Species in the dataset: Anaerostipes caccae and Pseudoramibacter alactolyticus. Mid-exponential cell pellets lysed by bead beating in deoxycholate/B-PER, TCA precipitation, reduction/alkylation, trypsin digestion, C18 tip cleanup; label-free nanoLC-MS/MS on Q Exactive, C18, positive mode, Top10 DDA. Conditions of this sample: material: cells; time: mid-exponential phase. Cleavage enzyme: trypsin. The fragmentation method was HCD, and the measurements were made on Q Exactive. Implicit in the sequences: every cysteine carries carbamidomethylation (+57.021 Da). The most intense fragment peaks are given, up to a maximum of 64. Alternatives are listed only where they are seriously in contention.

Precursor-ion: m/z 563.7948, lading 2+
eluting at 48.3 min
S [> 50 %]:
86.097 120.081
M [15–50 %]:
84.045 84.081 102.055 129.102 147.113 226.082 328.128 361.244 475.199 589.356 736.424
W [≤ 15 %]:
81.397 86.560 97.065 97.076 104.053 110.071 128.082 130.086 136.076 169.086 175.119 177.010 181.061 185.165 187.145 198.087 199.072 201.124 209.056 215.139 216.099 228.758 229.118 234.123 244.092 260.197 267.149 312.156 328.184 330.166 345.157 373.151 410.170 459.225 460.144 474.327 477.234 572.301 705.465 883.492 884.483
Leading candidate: ENFFDITLK (almost certain)
Precursor error: +3.9 ppm; Bonds covered: 7 of 8; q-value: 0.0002; Source protein: Cof-like hydrolase (ANACAC_02596, B0MG86); Position in protein: 179-187; Protein's organism: Anaerostipes caccae; Observed mass: 1125.575 Da; Order taken from the database: E1-N2
Interpreted peaks:
* 84.045 = E-H2O immonium
* 84.081 = K-NH3 immonium
* 86.097 = L/I immonium
* 102.055 = a1+
* 120.081 = F immonium
* 129.102 = y1-H2O+
* 130.086 = y1-NH3+
* 147.113 = y1+
* 187.145 = internal IT-CO
* 201.124 = internal DI-CO
* 215.139 = internal IT
* 216.099 = a2+
* 226.082 = b2-H2O+
* 229.118 = internal DI
* 244.092 = b2+
* 260.197 = y2+
* 312.156 = internal DIT-H2O
* 330.166 = internal DIT
* 361.244 = y3+
* 373.151 = b3-H2O+
* 410.170 = internal FFD
* 474.327 = y4+
* 477.234 = internal FDIT
* 589.356 = y5+
* 736.424 = y6+
* 883.492 = y7+